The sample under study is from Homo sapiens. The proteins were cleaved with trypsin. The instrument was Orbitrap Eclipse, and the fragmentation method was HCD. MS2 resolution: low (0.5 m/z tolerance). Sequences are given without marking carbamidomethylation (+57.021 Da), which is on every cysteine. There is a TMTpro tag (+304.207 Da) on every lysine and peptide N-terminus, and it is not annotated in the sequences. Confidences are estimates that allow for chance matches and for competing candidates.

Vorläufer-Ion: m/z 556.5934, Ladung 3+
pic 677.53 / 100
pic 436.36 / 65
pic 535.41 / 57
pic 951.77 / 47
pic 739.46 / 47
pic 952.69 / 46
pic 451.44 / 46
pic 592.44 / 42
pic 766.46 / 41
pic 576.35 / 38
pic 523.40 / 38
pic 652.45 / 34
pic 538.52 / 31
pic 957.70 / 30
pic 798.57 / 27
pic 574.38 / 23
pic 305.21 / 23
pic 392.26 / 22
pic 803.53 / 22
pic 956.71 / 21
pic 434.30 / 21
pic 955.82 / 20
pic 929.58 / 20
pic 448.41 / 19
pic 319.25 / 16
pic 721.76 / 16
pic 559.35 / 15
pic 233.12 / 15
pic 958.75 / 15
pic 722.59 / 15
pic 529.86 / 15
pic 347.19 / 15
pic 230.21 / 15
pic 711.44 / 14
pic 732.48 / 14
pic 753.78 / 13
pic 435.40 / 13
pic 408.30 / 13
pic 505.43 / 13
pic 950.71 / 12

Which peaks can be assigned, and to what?
ion	m/z
y6	739.46
b4	766.46
y5	576.35
b2	523.40
b3	652.45
b1	392.26
b5	929.58
y4	448.41
y3	319.25
y5-NH3	559.35
b2-H2O	505.43

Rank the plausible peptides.
SMENYYQESGR
ID confidence: 0.99
Other contenders: none

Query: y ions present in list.
y3, y4, y5 and y6.

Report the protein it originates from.
ATP-dependent DNA helicase Q1 (RECQL, P46063), residues 394 to 404.